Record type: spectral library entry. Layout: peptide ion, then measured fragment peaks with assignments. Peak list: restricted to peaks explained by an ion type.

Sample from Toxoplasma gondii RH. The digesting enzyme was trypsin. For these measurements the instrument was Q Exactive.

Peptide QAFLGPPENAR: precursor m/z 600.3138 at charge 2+
740.370   100 [y7]
683.348   61 [y6]
120.081   61 [immonium F]
86.097   60 [immonium L/I]
182.093   38 [b2-H2O]
347.172   32 [b3]
155.081   25 [internal-GP]
200.103   25 [b2]
853.454   23 [y8]
586.294   20 [y5]
172.109   20 [a2]
329.162   18 [b3-H2O]
175.119   16 [y1]
1000.520   15 [y9]
84.045   13 [immonium E-H2O]
330.147   12 [b3-NH3]
101.071   11 [a1]
183.077   9 [b2-NH3]
127.087   6 [internal-GP-CO]
342.178   6 [y6 2+]
Chance of being right: 99%